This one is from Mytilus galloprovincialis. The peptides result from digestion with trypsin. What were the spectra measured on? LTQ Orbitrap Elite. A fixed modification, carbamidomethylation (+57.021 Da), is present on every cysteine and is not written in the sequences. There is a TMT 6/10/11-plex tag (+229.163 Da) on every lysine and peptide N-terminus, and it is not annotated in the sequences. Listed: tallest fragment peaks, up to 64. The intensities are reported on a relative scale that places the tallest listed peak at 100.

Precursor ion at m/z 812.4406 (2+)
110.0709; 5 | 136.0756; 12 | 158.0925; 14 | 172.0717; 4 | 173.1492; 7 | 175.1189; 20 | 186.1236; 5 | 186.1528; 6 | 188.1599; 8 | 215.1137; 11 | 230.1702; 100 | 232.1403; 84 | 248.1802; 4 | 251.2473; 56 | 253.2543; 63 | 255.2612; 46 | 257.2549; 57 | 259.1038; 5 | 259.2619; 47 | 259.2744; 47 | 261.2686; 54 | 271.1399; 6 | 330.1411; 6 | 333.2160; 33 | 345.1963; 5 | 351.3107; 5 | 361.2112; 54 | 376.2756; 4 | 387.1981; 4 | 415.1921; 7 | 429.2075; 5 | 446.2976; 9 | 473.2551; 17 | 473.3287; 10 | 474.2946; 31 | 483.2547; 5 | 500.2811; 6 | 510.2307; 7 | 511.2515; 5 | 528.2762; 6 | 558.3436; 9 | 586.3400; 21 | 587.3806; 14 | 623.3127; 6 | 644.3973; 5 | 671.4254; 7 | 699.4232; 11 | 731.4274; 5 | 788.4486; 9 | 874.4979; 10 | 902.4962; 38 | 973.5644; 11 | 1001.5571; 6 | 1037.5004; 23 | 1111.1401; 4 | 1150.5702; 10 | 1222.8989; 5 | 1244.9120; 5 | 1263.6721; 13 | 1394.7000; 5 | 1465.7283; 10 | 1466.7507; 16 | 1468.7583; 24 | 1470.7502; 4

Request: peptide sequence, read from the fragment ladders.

The precursor ion at m/z 812.4406 carries charge 2+, so its neutral mass is 1622.867 Da.

Here is the y series, read from the C-terminus and starting from water plus a proton (19.018):
y1 175.1189: +156.1011 = R
y2 232.1403: +57.0214 = G
y4 510.2307: +278.0904 = a gap consistent with D + Y, or F + M, or M + M(+15.99)
y5 623.3127: +113.0820 = L/I
y? 1037.5004: +414.1877 = a stretch that the mass alone does not identify
y? 1150.5702: +113.0698 = L/I
y? 1263.6721: +113.1019 = L/I
Step from the final y ion to the whole peptide (MH+): 360.20 = M with the terminal +229.16

Reading the b ions from the N-terminus, with a proton (1.007) as the start:
b1 361.2112: +360.2039 = M with the terminal +229.16
b2 474.2946: +113.0834 = L/I
b3 587.3806: +113.0860 = L/I
b4 644.3973: +57.0167 = G
b5 731.4274: +87.0301 = S
b6 788.4486: +57.0212 = G
b7 902.4962: +114.0476 = N
b8 1001.5571: +99.0609 = V

Result: MLLGSGNVL{278.0904}GR, incomplete where a mass is shown. L is written for L/I.

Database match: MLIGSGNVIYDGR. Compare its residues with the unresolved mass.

- YD: calculated 278.090, observed 278.0904
Total: 1622.865 Da calculated, 1622.867 Da from the precursor.

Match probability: 0.99
Assignments: 230.17 is cleaved tag, 232.14 is y2, 361.21 is b1, 902.50 is b7, 333.22 is a1, 474.29 is b2, 1037.50 is y10, 175.12 is y1, 587.38 is b3, 158.09 is y1-NH3, 1263.67 is y12, 136.08 is Imm-Y, 973.56 is a8, 215.11 is y2-NH3, 1150.57 is y11, 874.50 is a7, 788.45 is b6, 446.30 is a2, 510.23 is y4, 271.14 is internal GNV, 623.31 is y5, 330.14 is y3-NH3, 1001.56 is b8, 259.10 is internal SGN, 731.43 is b5, 644.40 is b4